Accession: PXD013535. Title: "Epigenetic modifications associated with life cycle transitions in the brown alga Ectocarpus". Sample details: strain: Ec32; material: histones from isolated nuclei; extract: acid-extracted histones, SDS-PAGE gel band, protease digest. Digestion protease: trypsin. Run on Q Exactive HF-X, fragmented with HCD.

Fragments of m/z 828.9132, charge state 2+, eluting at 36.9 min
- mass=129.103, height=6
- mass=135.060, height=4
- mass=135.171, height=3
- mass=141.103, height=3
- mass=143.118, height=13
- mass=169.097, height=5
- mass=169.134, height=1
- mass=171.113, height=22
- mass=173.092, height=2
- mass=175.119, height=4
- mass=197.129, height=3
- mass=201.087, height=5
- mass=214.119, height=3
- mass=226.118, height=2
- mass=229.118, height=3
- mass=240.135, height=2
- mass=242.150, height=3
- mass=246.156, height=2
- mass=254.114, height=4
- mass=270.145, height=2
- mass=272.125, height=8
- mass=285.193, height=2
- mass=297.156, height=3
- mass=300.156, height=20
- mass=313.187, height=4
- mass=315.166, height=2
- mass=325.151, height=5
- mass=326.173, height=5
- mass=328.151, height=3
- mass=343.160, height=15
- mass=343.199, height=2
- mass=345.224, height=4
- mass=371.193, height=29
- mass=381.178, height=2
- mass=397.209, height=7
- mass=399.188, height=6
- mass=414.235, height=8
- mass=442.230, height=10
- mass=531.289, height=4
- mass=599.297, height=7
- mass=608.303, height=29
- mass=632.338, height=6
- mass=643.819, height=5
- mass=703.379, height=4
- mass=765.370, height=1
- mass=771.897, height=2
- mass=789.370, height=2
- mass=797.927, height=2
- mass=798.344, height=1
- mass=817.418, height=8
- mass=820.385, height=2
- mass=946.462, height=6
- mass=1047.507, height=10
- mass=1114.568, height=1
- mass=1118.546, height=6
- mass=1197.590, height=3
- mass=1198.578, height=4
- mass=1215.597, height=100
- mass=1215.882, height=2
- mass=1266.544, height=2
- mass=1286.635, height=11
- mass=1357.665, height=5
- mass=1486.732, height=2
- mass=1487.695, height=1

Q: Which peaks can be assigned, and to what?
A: {"internal AP-28": 141.10, "a2": 143.12, "internal AP": 169.10, "b2": 171.11, "internal AT": 173.09, "y1": 175.12, "internal EA": 201.09, "internal VE": 229.12, "internal AAP": 240.14, "y2": 246.16, "internal EAA-18": 254.11, "internal PAT": 270.15, "internal EAA": 272.13, "b3": 300.16, "a4": 343.20, "y3": 345.22, "b4": 371.19, "internal PATE": 399.19, "a5": 414.24, "b5": 442.23, "y5": 531.29, "y12-18(2+)": 599.30, "y12(2+)": 608.30, "y6": 632.34, "y13(2+)": 643.82, "y7": 703.38, "y8": 817.42, "y9": 946.46, "y10": 1047.51, "y11": 1118.55, "y12-18": 1197.59, "y12-17": 1198.58, "y12": 1215.60, "y13": 1286.64, "y14": 1357.67}

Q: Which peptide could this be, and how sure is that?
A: AVEAAPATENATGEVAR - confident, 99%

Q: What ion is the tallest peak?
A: That's y12 at m/z 1215.597, in other words the last 12 residues (PATENATGEVAR), charge 1+.

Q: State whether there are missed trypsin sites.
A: None.

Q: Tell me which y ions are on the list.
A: y1, y2, y3, y5, y6, y7, y8, y9, y10, y11, y12, y13 and y14.